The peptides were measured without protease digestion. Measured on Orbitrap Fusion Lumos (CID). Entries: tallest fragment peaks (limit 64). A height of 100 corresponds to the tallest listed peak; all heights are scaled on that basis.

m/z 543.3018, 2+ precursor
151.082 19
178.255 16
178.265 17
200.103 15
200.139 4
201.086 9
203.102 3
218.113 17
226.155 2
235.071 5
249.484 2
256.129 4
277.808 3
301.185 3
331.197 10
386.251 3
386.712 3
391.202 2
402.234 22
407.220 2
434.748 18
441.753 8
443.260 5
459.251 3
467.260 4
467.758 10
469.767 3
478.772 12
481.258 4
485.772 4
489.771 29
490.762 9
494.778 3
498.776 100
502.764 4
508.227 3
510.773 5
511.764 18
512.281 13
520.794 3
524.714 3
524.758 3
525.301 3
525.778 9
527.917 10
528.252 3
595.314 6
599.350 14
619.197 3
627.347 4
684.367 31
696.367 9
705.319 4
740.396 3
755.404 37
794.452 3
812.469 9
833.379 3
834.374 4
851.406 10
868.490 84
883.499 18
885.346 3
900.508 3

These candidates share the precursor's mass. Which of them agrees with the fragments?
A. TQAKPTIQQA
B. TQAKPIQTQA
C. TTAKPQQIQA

(C)

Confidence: 99%
Assignments:
| m/z | ion |
|---|---|
| 218.113 | y2 |
| 331.197 | y3 |
| 459.251 | y4 |
| 684.367 | y6 |
| 812.469 | y7 |
| 883.499 | y8 |
| 203.102 | b2 |
| 402.234 | b4 |
| 627.347 | b6 |
| 755.404 | b7 |
| 868.490 | b8 |
| 434.748 | b8(2+) |
| 498.776 | b9(2+) |
| 200.103 | y2-18 |
| 201.086 | y2-17 |
| 256.129 | b3-18 |
| 489.771 | b9-18(2+) |
| 599.350 | a6 |
| 200.139 | internal AK |
| 226.155 | internal KP |
| 301.185 | internal TAK |
| 467.260 | internal PQQI |